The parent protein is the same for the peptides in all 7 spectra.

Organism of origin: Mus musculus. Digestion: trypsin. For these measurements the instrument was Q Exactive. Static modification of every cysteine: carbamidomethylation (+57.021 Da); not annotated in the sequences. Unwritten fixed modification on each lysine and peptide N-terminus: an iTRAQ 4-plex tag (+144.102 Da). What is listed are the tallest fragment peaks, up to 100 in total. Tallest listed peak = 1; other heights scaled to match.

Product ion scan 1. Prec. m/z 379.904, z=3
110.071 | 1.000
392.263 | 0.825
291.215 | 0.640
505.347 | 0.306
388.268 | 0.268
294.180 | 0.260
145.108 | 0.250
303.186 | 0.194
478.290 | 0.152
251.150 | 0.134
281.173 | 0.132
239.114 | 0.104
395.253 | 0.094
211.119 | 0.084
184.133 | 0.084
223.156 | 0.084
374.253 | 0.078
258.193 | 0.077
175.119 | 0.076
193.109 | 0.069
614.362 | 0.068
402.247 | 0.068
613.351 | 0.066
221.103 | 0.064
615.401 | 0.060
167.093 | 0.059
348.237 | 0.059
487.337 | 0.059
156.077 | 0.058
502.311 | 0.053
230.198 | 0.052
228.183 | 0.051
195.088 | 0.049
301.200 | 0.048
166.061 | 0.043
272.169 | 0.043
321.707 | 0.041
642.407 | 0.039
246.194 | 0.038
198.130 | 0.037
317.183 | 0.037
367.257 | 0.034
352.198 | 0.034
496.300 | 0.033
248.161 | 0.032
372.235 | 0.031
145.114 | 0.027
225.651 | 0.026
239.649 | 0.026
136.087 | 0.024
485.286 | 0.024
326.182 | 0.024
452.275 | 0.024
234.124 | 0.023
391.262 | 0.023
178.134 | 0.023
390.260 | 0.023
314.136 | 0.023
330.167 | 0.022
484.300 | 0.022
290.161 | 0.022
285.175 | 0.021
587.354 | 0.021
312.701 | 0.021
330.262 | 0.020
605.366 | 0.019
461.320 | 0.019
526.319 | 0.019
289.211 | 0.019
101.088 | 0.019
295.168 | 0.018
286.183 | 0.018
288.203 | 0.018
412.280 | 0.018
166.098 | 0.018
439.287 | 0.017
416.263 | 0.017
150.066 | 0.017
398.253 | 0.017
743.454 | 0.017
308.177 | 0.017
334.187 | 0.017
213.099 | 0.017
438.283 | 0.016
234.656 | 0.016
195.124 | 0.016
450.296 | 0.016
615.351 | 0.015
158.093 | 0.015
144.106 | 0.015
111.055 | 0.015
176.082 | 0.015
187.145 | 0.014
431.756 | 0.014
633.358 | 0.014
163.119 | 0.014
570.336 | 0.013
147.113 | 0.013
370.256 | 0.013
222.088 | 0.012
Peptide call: IHTHLTK (0.99)
Fragment assignments: 110.071 [immonium H]; 145.108 [tag ion]; 198.130 [b2 2+]; 211.119 [internal HT-CO]; 221.103 [internal HT-H2O]; 223.156 [internal HL-CO]; 230.198 [a1]; 239.114 [internal HT]; 239.649 [b3-H2O 2+]; 251.150 [internal HL]; 258.193 [b1]; 291.215 [y1]; 308.177 [b4-H2O 2+]; 312.701 [y4-H2O 2+]; 317.183 [b4 2+]; 321.707 [y4 2+]; 334.187 [internal THL-H2O]; 352.198 [internal THL]; 367.257 [a2]; 372.235 [y5 2+]; 374.253 [y2-H2O]; 392.263 [y2]; 395.253 [b2]; 431.756 [y6-H2O 2+]; 478.290 [b3-H2O]; 487.337 [y3-H2O]; 496.300 [b3]; 505.347 [y3]; 605.366 [a4]; 615.351 [b4-H2O]; 633.358 [b4]; 642.407 [y4]; 743.454 [y5]

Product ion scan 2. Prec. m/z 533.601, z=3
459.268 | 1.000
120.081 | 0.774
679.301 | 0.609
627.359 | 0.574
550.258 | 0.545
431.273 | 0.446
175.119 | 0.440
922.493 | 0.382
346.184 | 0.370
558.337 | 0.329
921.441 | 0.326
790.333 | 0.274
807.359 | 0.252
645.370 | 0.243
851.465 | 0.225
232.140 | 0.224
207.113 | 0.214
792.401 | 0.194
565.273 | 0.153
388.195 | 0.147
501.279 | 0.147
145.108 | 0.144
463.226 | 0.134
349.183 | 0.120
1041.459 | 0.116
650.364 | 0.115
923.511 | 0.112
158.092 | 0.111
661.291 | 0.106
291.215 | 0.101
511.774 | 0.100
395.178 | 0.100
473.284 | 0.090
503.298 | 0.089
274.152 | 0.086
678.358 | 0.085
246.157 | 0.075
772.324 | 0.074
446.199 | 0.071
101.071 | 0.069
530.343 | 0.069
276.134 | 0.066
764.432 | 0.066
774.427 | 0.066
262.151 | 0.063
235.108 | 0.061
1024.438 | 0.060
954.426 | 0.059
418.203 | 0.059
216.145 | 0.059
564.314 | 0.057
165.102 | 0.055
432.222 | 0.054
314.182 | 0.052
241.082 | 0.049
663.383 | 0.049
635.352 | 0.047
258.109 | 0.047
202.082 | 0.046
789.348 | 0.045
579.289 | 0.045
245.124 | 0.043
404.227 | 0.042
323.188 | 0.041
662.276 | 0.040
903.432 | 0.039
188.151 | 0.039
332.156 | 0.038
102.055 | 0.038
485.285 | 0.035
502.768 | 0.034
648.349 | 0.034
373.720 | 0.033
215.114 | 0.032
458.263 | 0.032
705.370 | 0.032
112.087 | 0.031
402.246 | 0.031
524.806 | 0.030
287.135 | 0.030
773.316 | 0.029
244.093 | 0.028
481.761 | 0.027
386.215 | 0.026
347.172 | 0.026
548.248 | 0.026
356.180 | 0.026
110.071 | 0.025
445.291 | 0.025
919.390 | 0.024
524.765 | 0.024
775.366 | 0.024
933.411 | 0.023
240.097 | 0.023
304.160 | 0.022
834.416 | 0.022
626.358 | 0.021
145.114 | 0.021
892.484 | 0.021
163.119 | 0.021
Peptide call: SNLVSFQESNSSR (0.99)
Fragment assignments: 101.071 [immonium Q]; 102.055 [immonium E]; 112.087 [immonium R-NH3]; 120.081 [immonium F]; 145.108 [tag ion]; 158.092 [y1-NH3]; 175.119 [y1]; 202.082 [internal SN]; 207.113 [internal SF-CO]; 232.140 [b1]; 235.108 [internal SF]; 240.097 [internal QE-H2O]; 245.124 [y2-NH3]; 258.109 [internal QE]; 262.151 [y2]; 276.134 [internal FQ]; 332.156 [y3-NH3]; 346.184 [b2]; 349.183 [y3]; 395.178 [y7-H2O 2+]; 431.273 [a3]; 446.199 [y4-NH3]; 459.268 [b3]; 463.226 [y4]; 530.343 [a4]; 550.258 [y5]; 558.337 [b4]; 627.359 [b5-H2O]; 645.370 [b5]; 661.291 [y6-H2O]; 662.276 [y6-NH3]; 679.301 [y6]; 774.427 [b6-H2O]; 789.348 [y7-H2O]; 790.333 [y7-NH3]; 807.359 [y7]; 954.426 [y8]; 1024.438 [y9-NH3]; 1041.459 [y9]

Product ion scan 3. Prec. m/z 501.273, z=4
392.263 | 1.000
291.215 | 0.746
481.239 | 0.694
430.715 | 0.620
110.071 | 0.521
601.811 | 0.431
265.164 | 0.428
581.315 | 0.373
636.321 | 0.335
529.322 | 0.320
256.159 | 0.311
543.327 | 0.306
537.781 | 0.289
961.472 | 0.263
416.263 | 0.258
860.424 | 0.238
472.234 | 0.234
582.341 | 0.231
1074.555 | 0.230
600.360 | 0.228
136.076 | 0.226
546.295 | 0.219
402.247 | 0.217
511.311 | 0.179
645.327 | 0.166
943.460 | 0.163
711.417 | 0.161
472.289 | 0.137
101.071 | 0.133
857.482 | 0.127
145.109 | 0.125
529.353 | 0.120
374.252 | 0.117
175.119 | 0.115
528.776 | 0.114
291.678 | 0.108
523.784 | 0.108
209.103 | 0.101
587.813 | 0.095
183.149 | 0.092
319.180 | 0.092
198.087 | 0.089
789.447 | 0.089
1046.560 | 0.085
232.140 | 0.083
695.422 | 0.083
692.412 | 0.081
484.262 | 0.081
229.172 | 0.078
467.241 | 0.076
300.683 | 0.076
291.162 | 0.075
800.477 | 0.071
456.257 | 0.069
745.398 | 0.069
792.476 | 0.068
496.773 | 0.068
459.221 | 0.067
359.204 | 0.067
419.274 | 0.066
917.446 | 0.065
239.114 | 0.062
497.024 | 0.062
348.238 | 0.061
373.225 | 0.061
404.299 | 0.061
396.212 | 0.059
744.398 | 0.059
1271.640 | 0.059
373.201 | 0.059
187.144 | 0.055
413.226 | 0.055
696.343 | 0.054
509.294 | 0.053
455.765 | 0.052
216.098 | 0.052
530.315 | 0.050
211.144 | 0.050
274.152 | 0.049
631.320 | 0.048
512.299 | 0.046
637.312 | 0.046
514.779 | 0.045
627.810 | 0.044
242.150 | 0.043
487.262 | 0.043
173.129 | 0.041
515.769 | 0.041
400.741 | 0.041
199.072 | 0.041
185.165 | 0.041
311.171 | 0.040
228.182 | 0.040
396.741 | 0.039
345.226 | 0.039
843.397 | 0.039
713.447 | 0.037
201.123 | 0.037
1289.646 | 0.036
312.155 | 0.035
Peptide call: LRDSEDTLQSLAHTK (0.99)
Fragment assignments: 101.071 [immonium Q]; 110.071 [immonium H]; 145.109 [tag ion]; 173.129 [internal SL-CO]; 198.087 [internal QS-H2O]; 201.123 [internal SL]; 209.103 [internal AH]; 216.098 [internal QS]; 239.114 [internal HT]; 242.150 [internal LQ]; 256.159 [b3-H2O 2+]; 265.164 [b3 2+]; 291.215 [y1]; 291.678 [y4-H2O 2+]; 300.683 [y4 2+]; 373.201 [b5 2+]; 374.252 [y2-H2O]; 392.263 [y2]; 400.741 [y6 2+]; 430.715 [b6 2+]; 455.765 [y7-H2O 2+]; 456.257 [y7-NH3 2+]; 472.234 [b7-H2O 2+]; 481.239 [b7 2+]; 496.773 [precursor-H2O 4+]; 497.024 [precursor-NH3 4+]; 511.311 [b3-H2O]; 512.299 [b3-NH3]; 528.776 [b8-H2O 2+]; 529.322 [b3]; 537.781 [b8 2+]; 600.360 [y4]; 601.811 [b9 2+]; 636.321 [b10-H2O 2+]; 645.327 [b10 2+]; 713.447 [y5]; 745.398 [b5]; 800.477 [y6]; 843.397 [b6-NH3]; 860.424 [b6]; 943.460 [b7-H2O]; 961.472 [b7]; 1046.560 [a8]; 1074.555 [b8]; 1271.640 [b10-H2O]; 1289.646 [b10]

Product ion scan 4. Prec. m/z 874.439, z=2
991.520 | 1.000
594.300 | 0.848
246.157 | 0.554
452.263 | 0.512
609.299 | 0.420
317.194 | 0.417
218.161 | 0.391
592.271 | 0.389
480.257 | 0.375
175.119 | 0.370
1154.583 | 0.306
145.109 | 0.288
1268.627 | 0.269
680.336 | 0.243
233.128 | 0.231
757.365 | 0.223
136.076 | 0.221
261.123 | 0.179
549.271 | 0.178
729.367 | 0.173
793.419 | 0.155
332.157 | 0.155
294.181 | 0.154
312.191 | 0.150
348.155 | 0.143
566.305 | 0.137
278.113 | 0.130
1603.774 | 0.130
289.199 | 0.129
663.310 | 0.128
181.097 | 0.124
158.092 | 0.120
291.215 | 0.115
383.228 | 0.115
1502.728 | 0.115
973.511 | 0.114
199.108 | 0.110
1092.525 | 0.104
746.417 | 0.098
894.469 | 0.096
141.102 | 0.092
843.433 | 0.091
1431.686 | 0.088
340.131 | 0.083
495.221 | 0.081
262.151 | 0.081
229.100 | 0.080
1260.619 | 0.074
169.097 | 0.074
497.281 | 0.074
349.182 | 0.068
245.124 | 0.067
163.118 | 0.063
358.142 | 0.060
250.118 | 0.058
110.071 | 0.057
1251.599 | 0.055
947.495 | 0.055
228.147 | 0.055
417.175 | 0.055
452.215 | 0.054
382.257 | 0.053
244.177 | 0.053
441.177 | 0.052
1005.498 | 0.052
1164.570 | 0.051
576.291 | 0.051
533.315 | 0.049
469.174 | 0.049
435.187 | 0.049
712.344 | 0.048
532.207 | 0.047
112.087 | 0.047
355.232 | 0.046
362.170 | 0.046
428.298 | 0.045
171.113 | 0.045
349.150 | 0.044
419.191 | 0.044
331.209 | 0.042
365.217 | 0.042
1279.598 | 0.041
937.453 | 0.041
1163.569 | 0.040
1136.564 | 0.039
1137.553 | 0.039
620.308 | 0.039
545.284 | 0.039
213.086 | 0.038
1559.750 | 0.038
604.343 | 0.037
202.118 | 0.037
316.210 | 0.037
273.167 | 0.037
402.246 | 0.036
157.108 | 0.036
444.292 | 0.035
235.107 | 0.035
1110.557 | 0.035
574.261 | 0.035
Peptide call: TAYNYPTLAPYSSR (0.99)
Fragment assignments: 112.087 [immonium R-NH3]; 136.076 [immonium Y]; 141.102 [internal AP-CO]; 145.109 [tag ion]; 157.108 [y1-H2O]; 158.092 [y1-NH3]; 169.097 [internal AP]; 171.113 [internal PT-CO]; 175.119 [y1]; 181.097 [internal PT-H2O]; 199.108 [internal PT]; 218.161 [a1]; 233.128 [internal YP-CO]; 235.107 [internal AY]; 245.124 [y2-NH3]; 246.157 [b1]; 250.118 [internal YN-CO]; 261.123 [internal YP]; 262.151 [y2]; 278.113 [internal YN]; 289.199 [a2]; 294.181 [internal PTL-H2O]; 312.191 [internal PTL]; 317.194 [b2]; 332.157 [y3-NH3]; 348.155 [internal PYS]; 349.150 [internal AYN]; 349.182 [y3]; 362.170 [internal YPT]; 383.228 [internal PTLA]; 419.191 [internal APYS]; 435.187 [internal PYSS]; 441.177 [internal YNY]; 452.263 [a3]; 480.257 [b3]; 495.221 [y4-NH3]; 566.305 [a4]; 576.291 [b4-H2O]; 592.271 [y5-NH3]; 594.300 [b4]; 609.299 [y5]; 663.310 [y6-NH3]; 680.336 [y6]; 729.367 [a5]; 757.365 [b5]; 793.419 [y7]; 894.469 [y8]; 937.453 [b7-H2O]; 973.511 [y9-H2O]; 991.520 [y9]; 1136.564 [y10-H2O]; 1137.553 [y10-NH3]; 1154.583 [y10]; 1251.599 [y11-NH3]; 1268.627 [y11]; 1431.686 [y12]; 1502.728 [y13]

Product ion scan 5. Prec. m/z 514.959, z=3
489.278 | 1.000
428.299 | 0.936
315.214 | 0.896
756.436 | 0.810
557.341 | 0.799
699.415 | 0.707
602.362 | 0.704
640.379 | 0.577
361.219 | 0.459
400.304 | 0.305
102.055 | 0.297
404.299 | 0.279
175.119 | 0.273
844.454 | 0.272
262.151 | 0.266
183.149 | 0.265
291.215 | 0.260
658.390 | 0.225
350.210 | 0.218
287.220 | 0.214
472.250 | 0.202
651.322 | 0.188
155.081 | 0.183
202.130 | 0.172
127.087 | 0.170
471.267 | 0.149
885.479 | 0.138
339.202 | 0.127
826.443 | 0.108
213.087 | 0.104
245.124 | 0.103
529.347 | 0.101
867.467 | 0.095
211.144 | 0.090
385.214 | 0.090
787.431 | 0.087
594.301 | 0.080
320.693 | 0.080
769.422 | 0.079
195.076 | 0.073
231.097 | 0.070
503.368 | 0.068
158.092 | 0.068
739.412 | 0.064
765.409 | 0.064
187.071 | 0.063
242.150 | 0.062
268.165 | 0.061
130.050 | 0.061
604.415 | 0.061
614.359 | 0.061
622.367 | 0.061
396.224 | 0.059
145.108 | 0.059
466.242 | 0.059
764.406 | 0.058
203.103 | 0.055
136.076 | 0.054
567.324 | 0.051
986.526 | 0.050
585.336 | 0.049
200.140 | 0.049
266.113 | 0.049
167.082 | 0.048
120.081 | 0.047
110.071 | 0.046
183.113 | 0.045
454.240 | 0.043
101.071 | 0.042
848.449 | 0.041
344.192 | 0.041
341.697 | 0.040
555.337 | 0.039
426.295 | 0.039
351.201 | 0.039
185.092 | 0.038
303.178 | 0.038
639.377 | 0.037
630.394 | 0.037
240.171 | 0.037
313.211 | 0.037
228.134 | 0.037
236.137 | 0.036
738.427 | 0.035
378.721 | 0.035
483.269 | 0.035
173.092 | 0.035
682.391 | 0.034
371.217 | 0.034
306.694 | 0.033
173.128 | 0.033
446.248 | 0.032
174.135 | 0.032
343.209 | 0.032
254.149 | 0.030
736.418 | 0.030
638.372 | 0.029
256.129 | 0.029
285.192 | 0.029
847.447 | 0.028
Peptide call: GLIETEGPLQVSR (0.99)
Fragment assignments: 101.071 [immonium Q]; 102.055 [immonium E]; 127.087 [internal GP-CO]; 145.108 [tag ion]; 155.081 [internal GP]; 158.092 [y1-NH3]; 174.135 [a1]; 175.119 [y1]; 183.149 [internal PL-CO]; 187.071 [internal EG]; 200.140 [internal QV-CO]; 202.130 [b1]; 203.103 [internal ET-CO]; 211.144 [internal PL]; 213.087 [internal ET-H2O]; 228.134 [internal QV]; 231.097 [internal ET]; 236.137 [y4-H2O 2+]; 242.150 [internal LQ]; 245.124 [y2-NH3]; 262.151 [y2]; 268.165 [internal GPL]; 287.220 [a2]; 315.214 [b2]; 339.202 [internal PLQ]; 341.697 [y6-NH3 2+]; 343.209 [y3-H2O]; 344.192 [y3-NH3]; 350.210 [y6 2+]; 361.219 [y3]; 378.721 [y7 2+]; 396.224 [internal GPLQ]; 400.304 [a3]; 428.299 [b3]; 471.267 [y4-H2O]; 472.250 [y4-NH3]; 489.278 [y4]; 529.347 [a4]; 557.341 [b4]; 585.336 [y5-NH3]; 602.362 [y5]; 630.394 [a5]; 640.379 [b5-H2O]; 658.390 [b5]; 682.391 [y6-NH3]; 699.415 [y6]; 738.427 [y7-H2O]; 739.412 [y7-NH3]; 756.436 [y7]; 769.422 [b6-H2O]; 787.431 [b6]; 826.443 [b7-H2O]; 844.454 [b7]; 867.467 [y8-H2O]; 885.479 [y8]; 986.526 [y9]

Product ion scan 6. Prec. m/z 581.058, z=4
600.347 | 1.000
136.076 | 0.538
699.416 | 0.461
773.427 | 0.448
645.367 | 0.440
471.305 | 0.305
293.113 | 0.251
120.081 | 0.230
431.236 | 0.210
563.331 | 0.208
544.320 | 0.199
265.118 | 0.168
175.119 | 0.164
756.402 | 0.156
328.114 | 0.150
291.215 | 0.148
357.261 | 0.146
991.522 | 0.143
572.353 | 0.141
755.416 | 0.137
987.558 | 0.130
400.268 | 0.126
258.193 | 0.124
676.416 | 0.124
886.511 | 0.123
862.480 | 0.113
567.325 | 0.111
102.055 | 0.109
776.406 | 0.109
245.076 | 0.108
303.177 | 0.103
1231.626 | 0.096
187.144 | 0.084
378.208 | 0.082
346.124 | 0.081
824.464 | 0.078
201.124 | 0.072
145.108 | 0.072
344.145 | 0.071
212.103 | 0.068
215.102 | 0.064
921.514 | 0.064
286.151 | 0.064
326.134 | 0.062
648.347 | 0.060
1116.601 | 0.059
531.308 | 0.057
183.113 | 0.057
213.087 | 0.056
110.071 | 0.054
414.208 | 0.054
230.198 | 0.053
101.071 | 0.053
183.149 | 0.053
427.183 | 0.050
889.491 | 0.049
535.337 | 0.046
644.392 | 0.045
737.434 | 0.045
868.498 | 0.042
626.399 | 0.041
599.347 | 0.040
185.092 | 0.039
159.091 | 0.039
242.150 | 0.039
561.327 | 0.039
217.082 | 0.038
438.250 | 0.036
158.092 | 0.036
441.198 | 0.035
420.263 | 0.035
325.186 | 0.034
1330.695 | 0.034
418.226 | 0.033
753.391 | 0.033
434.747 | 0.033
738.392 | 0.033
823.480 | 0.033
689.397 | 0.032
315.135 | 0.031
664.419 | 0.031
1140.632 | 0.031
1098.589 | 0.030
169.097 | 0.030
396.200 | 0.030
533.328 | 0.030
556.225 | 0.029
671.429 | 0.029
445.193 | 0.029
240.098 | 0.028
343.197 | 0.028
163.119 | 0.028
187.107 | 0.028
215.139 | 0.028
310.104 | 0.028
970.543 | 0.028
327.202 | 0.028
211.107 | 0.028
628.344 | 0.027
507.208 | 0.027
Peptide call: LVNEVYEVDETIQTLQQR (0.99)
Fragment assignments: 101.071 [immonium Q]; 102.055 [immonium E]; 136.076 [immonium Y]; 145.108 [tag ion]; 158.092 [y1-NH3]; 175.119 [y1]; 187.107 [internal VD-CO]; 187.144 [internal TI-CO]; 215.102 [internal VD]; 215.139 [internal TI]; 217.082 [internal DE-CO]; 230.198 [a1]; 242.150 [internal IQ]; 245.076 [internal DE]; 258.193 [b1]; 265.118 [internal YE-CO]; 286.151 [y2-NH3]; 293.113 [internal YE]; 303.177 [y2]; 325.186 [internal TIQ-H2O]; 326.134 [internal EVD-H2O]; 328.114 [internal DET-H2O]; 343.197 [internal TIQ]; 344.145 [internal EVD]; 346.124 [internal DET]; 357.261 [b2]; 378.208 [y6-H2O 2+]; 414.208 [y3-NH3]; 431.236 [y3]; 445.193 [internal VDET]; 471.305 [b3]; 507.208 [internal YEVD]; 544.320 [y4]; 572.353 [a4]; 600.347 [b4]; 628.344 [y5-NH3]; 645.367 [y5]; 699.416 [b5]; 755.416 [y6-H2O]; 756.402 [y6-NH3]; 773.427 [y6]; 862.480 [b6]; 868.498 [y7-H2O]; 886.511 [y7]; 987.558 [y8]; 991.522 [b7]; 1098.589 [y9-H2O]; 1116.601 [y9]; 1231.626 [y10]; 1330.695 [y11]

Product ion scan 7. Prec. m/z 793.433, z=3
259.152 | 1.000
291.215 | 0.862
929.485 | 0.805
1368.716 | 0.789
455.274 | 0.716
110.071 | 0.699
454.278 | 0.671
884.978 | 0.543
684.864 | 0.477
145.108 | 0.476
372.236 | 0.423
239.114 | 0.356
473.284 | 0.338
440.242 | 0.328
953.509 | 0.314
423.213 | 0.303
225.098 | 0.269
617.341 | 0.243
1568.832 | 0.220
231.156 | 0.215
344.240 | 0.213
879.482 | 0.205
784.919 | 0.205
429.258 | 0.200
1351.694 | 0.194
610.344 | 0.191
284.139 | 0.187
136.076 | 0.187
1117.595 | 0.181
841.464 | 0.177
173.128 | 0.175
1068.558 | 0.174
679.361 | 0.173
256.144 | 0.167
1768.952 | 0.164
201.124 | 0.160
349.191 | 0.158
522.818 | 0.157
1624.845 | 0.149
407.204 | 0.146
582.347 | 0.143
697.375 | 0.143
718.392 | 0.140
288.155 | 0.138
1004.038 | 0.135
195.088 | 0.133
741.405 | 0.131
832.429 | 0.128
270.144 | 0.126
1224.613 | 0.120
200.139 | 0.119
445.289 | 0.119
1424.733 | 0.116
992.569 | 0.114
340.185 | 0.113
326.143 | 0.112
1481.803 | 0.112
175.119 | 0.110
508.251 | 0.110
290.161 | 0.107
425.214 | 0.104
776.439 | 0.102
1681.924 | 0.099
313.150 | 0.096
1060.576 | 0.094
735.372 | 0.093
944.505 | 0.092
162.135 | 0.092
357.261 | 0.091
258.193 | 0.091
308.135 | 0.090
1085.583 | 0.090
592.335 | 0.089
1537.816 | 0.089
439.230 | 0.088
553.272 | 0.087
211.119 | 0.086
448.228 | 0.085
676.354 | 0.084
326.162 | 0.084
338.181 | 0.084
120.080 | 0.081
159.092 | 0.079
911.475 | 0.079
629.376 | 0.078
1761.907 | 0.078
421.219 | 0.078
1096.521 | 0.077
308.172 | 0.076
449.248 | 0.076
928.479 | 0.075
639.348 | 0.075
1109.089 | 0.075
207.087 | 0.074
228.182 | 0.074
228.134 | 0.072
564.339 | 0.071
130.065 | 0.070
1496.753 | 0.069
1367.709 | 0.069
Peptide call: NLTHSLSLPWRPNTYYK (0.99)
Fragment assignments: 110.071 [immonium H]; 136.076 [immonium Y]; 145.108 [tag ion]; 159.092 [immonium W]; 173.128 [internal SL-CO]; 201.124 [internal SL]; 207.087 [internal HS-H2O]; 211.119 [internal TH-CO]; 225.098 [internal HS]; 231.156 [a1]; 239.114 [internal TH]; 256.144 [internal PW-CO]; 259.152 [b1]; 270.144 [internal SLS-H2O]; 284.139 [internal PW]; 288.155 [internal SLS]; 291.215 [y1]; 308.135 [internal THS-H2O]; 313.150 [internal PNT]; 326.143 [internal THS]; 338.181 [internal HSL]; 340.185 [b5-H2O 2+]; 344.240 [a2]; 349.191 [b5 2+]; 372.236 [b2]; 425.214 [internal HSLS]; 439.230 [internal LTHS]; 440.242 [b7-H2O 2+]; 445.289 [a3]; 449.248 [b7 2+]; 454.278 [y2]; 455.274 [b3-H2O]; 473.284 [b3]; 582.347 [a4]; 592.335 [b4-H2O]; 610.344 [b4]; 617.341 [y3]; 676.354 [y9-NH3 2+]; 679.361 [b5-H2O]; 684.864 [y9 2+]; 697.375 [b5]; 718.392 [y4]; 741.405 [y10 2+]; 784.919 [y11 2+]; 832.429 [y5]; 841.464 [y12 2+]; 879.482 [b7-H2O]; 884.978 [y13 2+]; 911.475 [y6-H2O]; 929.485 [y6]; 944.505 [y14-H2O 2+]; 953.509 [y14 2+]; 992.569 [b8-H2O]; 1004.038 [y15 2+]; 1060.576 [y16 2+]; 1068.558 [y7-NH3]; 1085.583 [y7]; 1351.694 [y9-NH3]; 1368.716 [y9]; 1481.803 [y10]; 1568.832 [y11]; 1681.924 [y12]; 1768.952 [y13]

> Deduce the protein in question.
Tektin-3 (Tekt3, Q6X6Z7).

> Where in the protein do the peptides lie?
NLTHSLSLPWRPNTYYK (41-57), TAYNYPTLAPYSSR (58-71), SNLVSFQESNSSR (102-114), GLIETEGPLQVSR (184-196), IHTHLTK (361-367), LVNEVYEVDETIQTLQQR (420-437), LRDSEDTLQSLAHTK (438-452).

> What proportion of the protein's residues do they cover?
Residue count: 97 covered of 490 total (20%).